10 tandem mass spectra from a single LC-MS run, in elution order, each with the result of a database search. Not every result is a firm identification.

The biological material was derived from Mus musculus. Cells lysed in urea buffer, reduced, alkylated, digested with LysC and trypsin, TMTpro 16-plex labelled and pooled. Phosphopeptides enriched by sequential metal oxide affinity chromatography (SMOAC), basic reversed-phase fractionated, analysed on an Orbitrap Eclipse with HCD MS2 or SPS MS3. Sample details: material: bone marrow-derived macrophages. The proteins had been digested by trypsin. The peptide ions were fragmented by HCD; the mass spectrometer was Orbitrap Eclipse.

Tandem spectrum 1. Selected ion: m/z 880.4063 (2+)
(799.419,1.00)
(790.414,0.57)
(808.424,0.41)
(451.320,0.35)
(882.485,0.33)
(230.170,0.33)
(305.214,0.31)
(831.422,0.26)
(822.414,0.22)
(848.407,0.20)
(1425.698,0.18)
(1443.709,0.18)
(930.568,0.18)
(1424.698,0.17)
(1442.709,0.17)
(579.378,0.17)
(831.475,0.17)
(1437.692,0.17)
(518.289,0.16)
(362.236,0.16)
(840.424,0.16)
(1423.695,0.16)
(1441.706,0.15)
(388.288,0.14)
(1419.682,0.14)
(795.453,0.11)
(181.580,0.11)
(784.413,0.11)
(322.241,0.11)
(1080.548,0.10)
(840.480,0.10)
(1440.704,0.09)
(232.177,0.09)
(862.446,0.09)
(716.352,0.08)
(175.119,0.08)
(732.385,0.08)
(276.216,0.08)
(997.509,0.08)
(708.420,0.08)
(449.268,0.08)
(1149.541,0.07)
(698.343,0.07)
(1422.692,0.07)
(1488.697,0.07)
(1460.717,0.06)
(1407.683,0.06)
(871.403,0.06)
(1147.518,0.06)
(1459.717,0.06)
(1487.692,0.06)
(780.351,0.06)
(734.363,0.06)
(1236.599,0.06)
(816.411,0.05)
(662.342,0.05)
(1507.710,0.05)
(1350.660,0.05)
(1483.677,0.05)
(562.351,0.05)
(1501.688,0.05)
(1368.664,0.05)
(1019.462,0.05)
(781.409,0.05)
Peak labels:
ion	m/z
y1	451.320
y5	882.485
cleaved tag	305.214
parent-H3PO4++	831.422
parent-CH4SO++	848.407
y2	579.378
b3-H3PO4	518.289
b1	362.236
y4	795.453
y7-CH4SO	1080.548
y6	997.509
y3	708.420
b2	449.268
parent-H2O++	871.403
b5-H3PO4	780.351
y2-NH3	562.351
Candidate sequences:
1) (tmtpro)-GSS(ph)M(ox)DSSEQK(tmtpro) (confidence 0.98)
Monoisotopic mass: 1758.7992 Da
Backbone bonds with an ion: 8 of 9
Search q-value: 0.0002
Source protein: Rho GTPase-activating protein 12 (Arhgap12, Q8C0D4)
Species: Mus musculus
Neutral mass: 1758.798 Da
Order not shown by the fragments: S3-M4

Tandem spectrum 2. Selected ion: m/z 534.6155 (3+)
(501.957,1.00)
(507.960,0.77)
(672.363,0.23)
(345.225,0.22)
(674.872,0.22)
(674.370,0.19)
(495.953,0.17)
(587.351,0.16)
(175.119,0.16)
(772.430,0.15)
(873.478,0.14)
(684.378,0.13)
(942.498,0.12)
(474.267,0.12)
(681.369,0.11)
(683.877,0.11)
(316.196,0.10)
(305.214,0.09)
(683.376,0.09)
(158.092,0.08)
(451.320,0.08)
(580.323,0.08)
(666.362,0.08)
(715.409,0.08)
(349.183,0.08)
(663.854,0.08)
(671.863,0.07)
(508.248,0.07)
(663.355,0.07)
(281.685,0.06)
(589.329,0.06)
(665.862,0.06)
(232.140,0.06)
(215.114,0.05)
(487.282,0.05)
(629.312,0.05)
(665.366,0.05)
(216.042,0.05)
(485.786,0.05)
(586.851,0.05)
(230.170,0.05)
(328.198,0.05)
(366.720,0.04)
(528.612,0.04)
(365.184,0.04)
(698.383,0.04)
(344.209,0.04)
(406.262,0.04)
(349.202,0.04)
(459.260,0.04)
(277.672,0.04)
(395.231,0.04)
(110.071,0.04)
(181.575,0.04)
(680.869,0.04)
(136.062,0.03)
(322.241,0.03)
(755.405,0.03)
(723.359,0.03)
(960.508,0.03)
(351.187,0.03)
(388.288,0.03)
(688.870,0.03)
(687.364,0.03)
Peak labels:
ion	m/z
parent-H3PO4+++	501.957
y3	345.225
y5	587.351
y1	175.119
y7	772.430
y8	873.478
y9-H3PO4	942.498
y4	474.267
b3-H3PO4++	316.196
cleaved tag	305.214
y1-NH3	158.092
b8-H3PO4++	580.323
y6	715.409
b6++	508.248
b2++	281.685
y2	232.140
y2-NH3	215.114
b8++	629.312
y3-NH3	328.198
b4-H3PO4++	366.720
parent-H2O+++	528.612
b3++	365.184
y6-NH3	698.383
b1	406.262
y6-H2O++	349.202
b6-H3PO4++	459.260
b5-H3PO4++	395.231
y7-NH3	755.405
Candidate sequences:
1) (tmtpro)-TRS(ph)TGQLELGR (confidence 0.95)
Monoisotopic mass: 1600.8259 Da
Backbone bonds with an ion: 10 of 10
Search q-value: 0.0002
Source protein: Arf-GAP with GTPase, ANK repeat and PH domain-containing protein 1 (Agap1, E9Q3K3)
Species: Mus musculus
Neutral mass: 1600.825 Da
Order not shown by the fragments: none

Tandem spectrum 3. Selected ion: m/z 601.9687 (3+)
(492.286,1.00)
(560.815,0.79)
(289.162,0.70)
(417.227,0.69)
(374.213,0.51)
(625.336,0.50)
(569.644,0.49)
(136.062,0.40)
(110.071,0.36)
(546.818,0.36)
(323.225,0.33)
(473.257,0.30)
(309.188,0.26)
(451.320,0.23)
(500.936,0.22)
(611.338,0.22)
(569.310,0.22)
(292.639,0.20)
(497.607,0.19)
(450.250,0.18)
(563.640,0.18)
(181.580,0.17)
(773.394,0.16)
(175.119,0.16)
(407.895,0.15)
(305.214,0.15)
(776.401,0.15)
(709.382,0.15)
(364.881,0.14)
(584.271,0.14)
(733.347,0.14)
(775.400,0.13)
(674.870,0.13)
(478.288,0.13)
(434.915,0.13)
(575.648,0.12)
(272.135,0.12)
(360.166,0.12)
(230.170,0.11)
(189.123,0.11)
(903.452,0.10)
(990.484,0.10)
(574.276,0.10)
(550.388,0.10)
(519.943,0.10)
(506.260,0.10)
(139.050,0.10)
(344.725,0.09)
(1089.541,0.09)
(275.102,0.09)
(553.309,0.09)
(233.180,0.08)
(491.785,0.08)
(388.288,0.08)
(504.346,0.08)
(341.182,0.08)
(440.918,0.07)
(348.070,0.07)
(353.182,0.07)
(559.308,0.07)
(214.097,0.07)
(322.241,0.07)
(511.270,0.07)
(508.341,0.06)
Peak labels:
ion	m/z
y2	289.162
b3-H3PO4++	309.188
parent-H3PO4+++	569.310
y1	175.119
cleaved tag	305.214
b11-H3PO4++	709.382
y6	733.347
y2-NH3	272.135
y8	903.452
y9	990.484
Candidate sequences:
1) (tmtpro)-RSS(ph)VSGISLEDNR (confidence 0.65)
2) (tmtpro)-RS(ph)SVSGISLEDNR (confidence 0.30)
Same sequence; the site is what is uncertain.
Source protein: PDZ and LIM domain protein 4 (Pdlim4, P70271)
Species: Mus musculus
Neutral mass: 1802.884 Da

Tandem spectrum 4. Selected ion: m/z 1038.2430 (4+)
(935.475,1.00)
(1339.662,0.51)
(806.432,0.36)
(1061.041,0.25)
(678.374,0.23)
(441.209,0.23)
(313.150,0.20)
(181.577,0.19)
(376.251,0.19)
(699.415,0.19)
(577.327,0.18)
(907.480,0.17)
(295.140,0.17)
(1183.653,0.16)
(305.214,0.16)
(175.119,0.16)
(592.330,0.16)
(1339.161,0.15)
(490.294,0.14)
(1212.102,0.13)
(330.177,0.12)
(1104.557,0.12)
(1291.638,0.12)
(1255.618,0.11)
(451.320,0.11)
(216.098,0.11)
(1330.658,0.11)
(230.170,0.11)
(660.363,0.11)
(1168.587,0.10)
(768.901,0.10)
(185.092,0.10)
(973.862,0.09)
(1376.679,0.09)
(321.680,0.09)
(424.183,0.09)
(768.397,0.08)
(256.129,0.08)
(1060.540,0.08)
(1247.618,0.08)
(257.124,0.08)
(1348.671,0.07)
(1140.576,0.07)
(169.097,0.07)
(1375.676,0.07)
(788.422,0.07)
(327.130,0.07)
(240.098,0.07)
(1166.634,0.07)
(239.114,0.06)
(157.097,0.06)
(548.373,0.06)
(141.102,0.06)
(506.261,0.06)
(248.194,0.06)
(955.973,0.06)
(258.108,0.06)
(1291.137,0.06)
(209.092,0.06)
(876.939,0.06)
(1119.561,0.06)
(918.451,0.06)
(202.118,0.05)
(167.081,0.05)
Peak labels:
ion	m/z
b6	935.475
b5	806.432
b4	678.374
int PSQQ	441.209
int PSQ	313.150
b1	376.251
y7	699.415
b3	577.327
a6	907.480
int PSQ-H2O	295.140
y12	1183.653
cleaved tag	305.214
y1	175.119
y12++	592.330
y29-H3PO4++	1339.161
b2	490.294
int SQ	216.098
b4-H2O	660.363
y16-H3PO4++ M+1	768.901
int PS	185.092
b10 M+1	1376.679
y16-H3PO4++	768.397
int PAS	256.129
y22-H3PO4++	1060.540
b9	1247.618
int QQ	257.124
int PA	169.097
b10	1375.676
b5-H2O	788.422
int QE-H2O	240.098
y12-NH3	1166.634
int PS-CO	157.097
int PA-CO	141.102
int QE	258.108
b8	1119.561
b6-NH3	918.451
int PS-H2O	167.081
Candidate sequences:
1) (tmtpro)-ANSTQEPSQQPASSGASPLSASEGPES(ph)PGSSRPSVAGLR (confidence 0.85)
Monoisotopic mass: 4148.9572 Da
Backbone bonds with an ion: 12 of 38
Source protein: PDZ and LIM domain protein 5 (Pdlim5, Q8CI51)
Species: Mus musculus
Neutral mass: 4148.943 Da
Order not shown by the fragments: P7-S8, P11-S27, P28-R32, P33-L38

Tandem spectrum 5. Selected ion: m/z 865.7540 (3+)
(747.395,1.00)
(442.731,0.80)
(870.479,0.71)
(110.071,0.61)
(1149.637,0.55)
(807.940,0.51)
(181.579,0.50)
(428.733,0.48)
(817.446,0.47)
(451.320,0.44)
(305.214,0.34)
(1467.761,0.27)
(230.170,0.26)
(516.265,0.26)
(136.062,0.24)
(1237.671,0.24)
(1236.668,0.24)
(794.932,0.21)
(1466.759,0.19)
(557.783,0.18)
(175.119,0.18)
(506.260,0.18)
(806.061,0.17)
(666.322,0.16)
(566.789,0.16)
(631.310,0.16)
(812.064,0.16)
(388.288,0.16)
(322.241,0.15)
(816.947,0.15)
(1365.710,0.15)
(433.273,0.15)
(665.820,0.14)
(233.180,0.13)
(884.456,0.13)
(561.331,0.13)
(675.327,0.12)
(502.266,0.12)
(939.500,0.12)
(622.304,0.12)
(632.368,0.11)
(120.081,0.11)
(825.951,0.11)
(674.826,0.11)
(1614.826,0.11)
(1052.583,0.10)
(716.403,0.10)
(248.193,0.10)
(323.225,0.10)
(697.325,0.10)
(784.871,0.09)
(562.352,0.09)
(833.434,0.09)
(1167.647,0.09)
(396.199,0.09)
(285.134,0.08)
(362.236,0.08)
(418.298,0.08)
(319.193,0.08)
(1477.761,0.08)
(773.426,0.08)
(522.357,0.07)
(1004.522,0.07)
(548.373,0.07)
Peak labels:
ion	m/z
b5	747.395
b6++	442.731
y8	870.479
imm. H	110.071
y11-H3PO4	1149.637
cleaved tag	305.214
y14-H3PO4 M+1	1467.761
b7++	516.265
y12-H3PO4 M+1	1237.671
y12-H3PO4	1236.668
y14-H3PO4	1466.759
b8-H2O++	557.783
y1	175.119
b10-H2O++ M+1	666.322
b8++	566.789
b9++	631.310
y13-H3PO4	1365.710
b2	433.273
b10-H2O++	665.820
b6	884.456
b3	561.331
b10++ M+1	675.327
y9-H3PO4	939.500
b9-H2O++	622.304
b4	632.368
imm. F	120.081
b10++	674.826
y10-H3PO4	1052.583
y6	716.403
int HF	285.134
b1	362.236
y7	773.426
Candidate sequences:
1) (tmtpro)-GAQADHFTESPLS(ph)PGSQVQVR (confidence 0.95)
Monoisotopic mass: 2594.2451 Da
Backbone bonds with an ion: 14 of 20
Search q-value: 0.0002
Neutral mass: 2594.240 Da
Order not shown by the fragments: P11-S13, S16-V20

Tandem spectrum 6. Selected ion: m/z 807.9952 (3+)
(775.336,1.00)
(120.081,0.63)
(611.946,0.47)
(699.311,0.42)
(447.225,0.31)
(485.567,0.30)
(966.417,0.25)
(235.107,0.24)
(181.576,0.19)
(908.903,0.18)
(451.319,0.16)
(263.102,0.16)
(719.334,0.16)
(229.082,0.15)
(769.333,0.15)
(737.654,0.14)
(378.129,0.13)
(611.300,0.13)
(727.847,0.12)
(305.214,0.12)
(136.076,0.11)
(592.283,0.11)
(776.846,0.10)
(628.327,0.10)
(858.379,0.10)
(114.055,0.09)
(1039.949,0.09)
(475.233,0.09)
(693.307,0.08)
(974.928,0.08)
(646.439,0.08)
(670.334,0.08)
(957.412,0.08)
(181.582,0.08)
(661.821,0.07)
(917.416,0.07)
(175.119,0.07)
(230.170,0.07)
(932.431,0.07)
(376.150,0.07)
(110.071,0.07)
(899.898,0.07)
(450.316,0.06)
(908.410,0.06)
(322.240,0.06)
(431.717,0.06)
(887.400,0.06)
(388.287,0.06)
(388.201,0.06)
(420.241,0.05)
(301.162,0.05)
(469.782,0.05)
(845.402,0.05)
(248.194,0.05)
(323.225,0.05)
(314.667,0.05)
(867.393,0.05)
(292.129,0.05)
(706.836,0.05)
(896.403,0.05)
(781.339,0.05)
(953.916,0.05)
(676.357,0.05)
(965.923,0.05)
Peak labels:
ion	m/z
parent-H3PO4+++	775.336
imm. F	120.081
int AY	235.107
int DF	263.102
b2	229.082
int DFD	378.129
y14-H3PO4++	727.847
imm. Y	136.076
y12-H3PO4++	592.283
y7-H3PO4	628.327
b1	114.055
y10-H3PO4++	475.233
y18-H3PO4++	974.928
y13-H3PO4++	670.334
y17-H3PO4++	917.416
y1	175.119
b3	376.150
y9-H3PO4++	431.717
y8-H3PO4++	388.201
y3-H3PO4	301.162
y7-H3PO4++	314.667
int SFG	292.129
Candidate sequences:
1) (ac)-ADFDTYDDRAYSSFGGGRGS(ph)R (confidence 0.98)
Monoisotopic mass: 2420.9659 Da
Backbone bonds with an ion: 4 of 20
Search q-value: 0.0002
Neutral mass: 2420.964 Da
Order not shown by the fragments: D4-S20

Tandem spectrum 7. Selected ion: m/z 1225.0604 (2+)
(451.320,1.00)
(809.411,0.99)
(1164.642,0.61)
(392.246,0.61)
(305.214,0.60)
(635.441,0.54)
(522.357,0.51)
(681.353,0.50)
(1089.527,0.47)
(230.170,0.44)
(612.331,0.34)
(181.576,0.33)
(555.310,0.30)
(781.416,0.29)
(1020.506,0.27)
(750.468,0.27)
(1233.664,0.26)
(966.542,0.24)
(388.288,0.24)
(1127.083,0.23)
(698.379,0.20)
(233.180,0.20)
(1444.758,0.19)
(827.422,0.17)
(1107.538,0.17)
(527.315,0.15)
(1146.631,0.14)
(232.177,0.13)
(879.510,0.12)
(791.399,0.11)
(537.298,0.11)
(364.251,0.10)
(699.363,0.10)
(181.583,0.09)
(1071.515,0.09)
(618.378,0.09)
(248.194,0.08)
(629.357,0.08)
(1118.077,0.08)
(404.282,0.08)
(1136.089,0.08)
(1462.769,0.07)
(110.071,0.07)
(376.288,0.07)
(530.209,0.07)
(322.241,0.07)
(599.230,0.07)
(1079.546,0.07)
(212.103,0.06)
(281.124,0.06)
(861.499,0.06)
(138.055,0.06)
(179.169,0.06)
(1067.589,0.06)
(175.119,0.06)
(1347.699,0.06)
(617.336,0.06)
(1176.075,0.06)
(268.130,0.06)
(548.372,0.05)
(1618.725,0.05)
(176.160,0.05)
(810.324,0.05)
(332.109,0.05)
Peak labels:
ion	m/z
y1	451.320
b5-H3PO4	809.411
y8	1164.642
b1	392.246
cleaved tag	305.214
y3	635.441
y2	522.357
b4-H3PO4	681.353
b3	612.331
b2	555.310
b7-H3PO4	1020.506
y4	750.468
y9-H3PO4	1233.664
y6	966.542
y11-H3PO4	1444.758
a2	527.315
y8-H2O	1146.631
y5	879.510
b2-H2O	537.298
a1	364.251
int PTSED	530.209
int PN	212.103
y5-H2O	861.499
y7	1067.589
y10-H3PO4	1347.699
y9-H3PO4++	617.336
parent-H3PO4++	1176.075
int SED	332.109
Candidate sequences:
1) (tmtpro)-SYGS(ph)QPNS(ph)PTSEDLAK(tmtpro) (confidence 0.98)
Monoisotopic mass: 2448.1108 Da
Backbone bonds with an ion: 11 of 15
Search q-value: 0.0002
Source protein: Cingulin-like protein 1 (Cgnl1, Q6AW69)
Species: Mus musculus
Neutral mass: 2448.106 Da
Order not shown by the fragments: S4-S8

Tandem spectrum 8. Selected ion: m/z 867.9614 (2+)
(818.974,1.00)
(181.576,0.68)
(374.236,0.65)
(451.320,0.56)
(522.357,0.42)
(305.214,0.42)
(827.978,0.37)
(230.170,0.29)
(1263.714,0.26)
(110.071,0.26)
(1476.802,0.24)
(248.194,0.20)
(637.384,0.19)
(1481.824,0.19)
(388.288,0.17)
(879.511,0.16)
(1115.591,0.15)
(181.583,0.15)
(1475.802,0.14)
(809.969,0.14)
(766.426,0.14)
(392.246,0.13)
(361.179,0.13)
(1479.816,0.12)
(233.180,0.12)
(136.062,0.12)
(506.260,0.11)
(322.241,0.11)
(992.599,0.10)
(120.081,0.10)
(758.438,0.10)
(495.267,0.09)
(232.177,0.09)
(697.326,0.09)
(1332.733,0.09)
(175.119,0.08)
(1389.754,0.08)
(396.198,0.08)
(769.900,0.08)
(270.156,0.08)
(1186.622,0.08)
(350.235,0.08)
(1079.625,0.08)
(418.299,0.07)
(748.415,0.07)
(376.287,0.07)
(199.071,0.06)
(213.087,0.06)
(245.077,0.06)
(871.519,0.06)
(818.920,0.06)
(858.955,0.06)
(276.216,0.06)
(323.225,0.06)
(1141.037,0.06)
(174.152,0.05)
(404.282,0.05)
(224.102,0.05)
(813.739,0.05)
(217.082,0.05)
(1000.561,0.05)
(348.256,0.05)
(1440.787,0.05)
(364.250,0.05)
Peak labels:
ion	m/z
parent-H3PO4++	818.974
y1	451.320
y2	522.357
cleaved tag	305.214
y9	1263.714
y3	637.384
y5	879.511
b8-H3PO4	1115.591
y4	766.426
y6	992.599
b5-H3PO4	758.438
b9-H3PO4	1186.622
y7	1079.625
y4-H2O	748.415
b6-H3PO4	871.519
parent-H2O++	858.955
b7-H3PO4	1000.561
Candidate sequences:
1) (tmtpro)-S(ph)PSSLLEDAK(tmtpro) (confidence 0.90)
2) (tmtpro)-SPS(ph)SLLEDAK(tmtpro) (confidence 0.05)
Same sequence; the site is what is uncertain.
Monoisotopic mass: 1733.9098 Da
Backbone bonds with an ion: 8 of 9
Source protein: Tyrosine-protein kinase ABL2 (Abl2, Q4JIM5)
Species: Mus musculus
Neutral mass: 1733.908 Da
Order not shown by the fragments: P2-S3

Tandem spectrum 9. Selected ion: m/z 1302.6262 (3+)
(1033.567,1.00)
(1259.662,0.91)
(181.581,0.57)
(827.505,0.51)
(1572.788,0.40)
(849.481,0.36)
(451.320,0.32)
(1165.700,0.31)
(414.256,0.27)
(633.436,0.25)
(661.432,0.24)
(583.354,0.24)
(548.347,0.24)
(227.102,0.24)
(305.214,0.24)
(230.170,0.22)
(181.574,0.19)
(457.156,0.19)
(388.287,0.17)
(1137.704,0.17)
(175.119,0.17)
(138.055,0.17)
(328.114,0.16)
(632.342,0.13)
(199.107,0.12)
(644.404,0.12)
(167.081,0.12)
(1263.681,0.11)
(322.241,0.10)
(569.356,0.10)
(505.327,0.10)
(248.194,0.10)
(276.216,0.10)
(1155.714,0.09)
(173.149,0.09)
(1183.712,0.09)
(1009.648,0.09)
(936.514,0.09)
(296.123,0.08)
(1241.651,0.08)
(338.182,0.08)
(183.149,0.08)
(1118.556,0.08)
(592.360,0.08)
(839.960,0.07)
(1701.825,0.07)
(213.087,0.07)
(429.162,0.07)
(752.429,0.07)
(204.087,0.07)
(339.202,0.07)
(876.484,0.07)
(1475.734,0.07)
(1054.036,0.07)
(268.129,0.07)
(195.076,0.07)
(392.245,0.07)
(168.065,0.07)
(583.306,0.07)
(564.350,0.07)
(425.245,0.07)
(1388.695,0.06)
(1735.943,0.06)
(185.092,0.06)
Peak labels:
ion	m/z
y9	1033.567
y11	1259.662
b5-H3PO4	827.505
y14	1572.788
y7	849.481
b8-H3PO4	1165.700
b5-H3PO4++	414.256
a3	633.436
b3	661.432
b8-H3PO4++	583.354
b2	548.347
int PE	227.102
cleaved tag	305.214
int PDDE	457.156
y1	175.119
int PDD	328.114
b8++	632.342
int TP	199.107
b3-NH3	644.404
int PS-H2O	167.081
b8	1263.681
y8	936.514
y11-H2O	1241.651
y2	338.182
b18-H3PO4++	1118.556
b13-H3PO4++	839.960
y15	1701.825
int PD	213.087
int TPDD	429.162
y6	752.429
int PLQ	339.202
y13	1475.734
b17-H3PO4++	1054.036
b1	392.245
int PSPSTL	583.306
y4	564.350
y7++	425.245
y12	1388.695
int PS	185.092
Candidate sequences:
1) (tmtpro)-SRIPS(ph)PLQPETEGTPDDEPSEPEPSPSTLIYR (confidence 0.99)
Monoisotopic mass: 3904.8580 Da
Backbone bonds with an ion: 16 of 31
Source protein: Protein lin-37 homolog (Lin37, Q9D8N6)
Species: Mus musculus
Neutral mass: 3904.857 Da
Order not shown by the fragments: P4-Q8, P9-D17, P22-E23, S27-T28

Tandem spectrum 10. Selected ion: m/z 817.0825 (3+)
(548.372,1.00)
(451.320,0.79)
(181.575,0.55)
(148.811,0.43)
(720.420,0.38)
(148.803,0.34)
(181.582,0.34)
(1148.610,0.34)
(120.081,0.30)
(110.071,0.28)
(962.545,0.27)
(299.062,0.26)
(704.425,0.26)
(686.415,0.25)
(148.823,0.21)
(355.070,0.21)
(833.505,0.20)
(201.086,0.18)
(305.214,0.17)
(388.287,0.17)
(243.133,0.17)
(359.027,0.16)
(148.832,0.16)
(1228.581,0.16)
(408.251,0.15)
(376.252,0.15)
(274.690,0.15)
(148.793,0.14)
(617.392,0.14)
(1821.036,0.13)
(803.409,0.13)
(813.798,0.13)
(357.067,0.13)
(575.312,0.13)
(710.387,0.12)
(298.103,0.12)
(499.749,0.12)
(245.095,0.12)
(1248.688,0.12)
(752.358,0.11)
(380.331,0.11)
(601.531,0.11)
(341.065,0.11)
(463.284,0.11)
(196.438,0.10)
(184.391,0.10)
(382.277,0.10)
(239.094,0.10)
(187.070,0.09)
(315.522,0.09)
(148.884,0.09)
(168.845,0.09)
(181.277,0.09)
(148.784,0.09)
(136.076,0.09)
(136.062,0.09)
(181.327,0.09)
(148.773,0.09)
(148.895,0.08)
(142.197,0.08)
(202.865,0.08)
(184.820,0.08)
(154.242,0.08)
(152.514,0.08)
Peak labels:
ion	m/z
y2	548.372
y1	451.320
b5	720.420
b9	1148.610
b7	962.545
y4-H3PO4	704.425
b6	833.505
cleaved tag	305.214
b1	376.252
y2++	274.690
y3-H3PO4	617.392
b2	463.284
Candidate sequences:
1) (tmtpro)-ASLGSLEGEVEAEASS(ph)PK(tmtpro) (confidence 0.95)
Monoisotopic mass: 2448.2282 Da
Backbone bonds with an ion: 8 of 17
Source protein: AHNAK nucleoprotein (Ahnak, E9Q616)
Species: Mus musculus
Neutral mass: 2448.226 Da
Order not shown by the fragments: L3-S5, G8-E9, V10-S16